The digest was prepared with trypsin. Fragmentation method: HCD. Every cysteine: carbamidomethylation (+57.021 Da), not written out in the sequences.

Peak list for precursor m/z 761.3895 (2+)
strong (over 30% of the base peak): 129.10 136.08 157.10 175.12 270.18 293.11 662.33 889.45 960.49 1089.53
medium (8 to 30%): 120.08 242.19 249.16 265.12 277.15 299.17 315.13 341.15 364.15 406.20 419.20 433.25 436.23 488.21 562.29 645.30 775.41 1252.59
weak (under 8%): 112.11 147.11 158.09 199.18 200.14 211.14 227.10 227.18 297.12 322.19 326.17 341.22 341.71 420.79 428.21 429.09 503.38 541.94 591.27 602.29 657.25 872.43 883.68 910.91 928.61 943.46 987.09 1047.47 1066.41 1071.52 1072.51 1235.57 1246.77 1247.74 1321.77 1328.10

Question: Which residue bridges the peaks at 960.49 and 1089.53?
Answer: A difference of 129.04 is observed; it matches glutamate (E), residue mass 129.04.

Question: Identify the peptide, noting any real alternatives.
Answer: [Carbamyl]-LLYEANLPENFR (confidence 0.99)

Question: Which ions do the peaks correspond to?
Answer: 120.08 = Imm-F | 129.10 = a1 | 136.08 = Imm-Y | 157.10 = b1 | 158.09 = y1-NH3 | 175.12 = y1 | 211.14 = int LP | 227.10 = int PE | 242.19 = a2 | 249.16 = int LY-CO | 265.12 = int YE-CO | 270.18 = b2 | 277.15 = int LY | 293.11 = int YE | 297.12 = int EAN-H2O | 299.17 = int ANL | 315.13 = int EAN | 322.19 = y2 | 341.15 = int PEN | 364.15 = int YEA | 406.20 = int LYE | 419.20 = y3-NH3 | 428.21 = int EANL | 433.25 = b3 | 436.23 = y3 | 488.21 = int PENF | 562.29 = b4 | 645.30 = y5-NH3 | 662.33 = y5 | 775.41 = y6 | 872.43 = y7-NH3 | 889.45 = y7 | 943.46 = y8-NH3 | 960.49 = y8 | 1071.52 = y9-H2O | 1072.51 = y9-NH3 | 1089.53 = y9 | 1235.57 = y10-NH3 | 1252.59 = y10